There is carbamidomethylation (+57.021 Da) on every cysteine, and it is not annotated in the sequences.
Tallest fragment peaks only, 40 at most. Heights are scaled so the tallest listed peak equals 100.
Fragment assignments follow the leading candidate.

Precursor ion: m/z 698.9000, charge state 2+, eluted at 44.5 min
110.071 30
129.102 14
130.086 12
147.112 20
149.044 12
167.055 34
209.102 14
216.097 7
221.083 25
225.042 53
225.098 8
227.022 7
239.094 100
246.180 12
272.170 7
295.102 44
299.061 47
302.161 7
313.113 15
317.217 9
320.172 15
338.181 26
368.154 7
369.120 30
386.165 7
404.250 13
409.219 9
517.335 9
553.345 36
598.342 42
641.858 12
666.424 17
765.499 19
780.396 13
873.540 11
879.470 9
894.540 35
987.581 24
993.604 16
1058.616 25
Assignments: y2 +PR at 272.170; y5 +PAL at 553.345; y6 +I at 666.424; y7 +V at 765.499; y8 +E at 894.540; y9 +V at 993.604; b3 +TGG at 216.097; b5-18 at 386.165
Assignment: TGGSTVEVIPALPR
Probability correct: 90%
Chemical formula: C61H105N17O20
Precursor error: +9.5 ppm
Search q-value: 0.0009
From protein: Trafficking protein particle complex subunit 9 (Trappc9, Q3U0M1)
Measured neutral mass: 1395.785 Da
Stretches of unproven order: T1-G3, S4-T5, P10-L12, P13-R14
Further peaks fit a co-eluting peptide: LSHANSAVVLSAVK/2 at m/z 698.40, with y1 at 147.112; y2 at 246.180; y3 at 317.217; b3 at 338.181; y4 at 404.250; b4 at 409.219; y5 at 517.335; b8 at 780.396; y9 at 873.540; b9 at 879.470; y10 at 987.581; y11 at 1058.616

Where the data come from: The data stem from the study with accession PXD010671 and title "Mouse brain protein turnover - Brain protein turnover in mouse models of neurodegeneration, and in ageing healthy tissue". This one is from Mus musculus. Experimental condition: medium: heavy lysine (13C6-lysine) diet. Enzyme used for proteolysis: trypsin. Data were collected with HCD fragmentation on Q Exactive.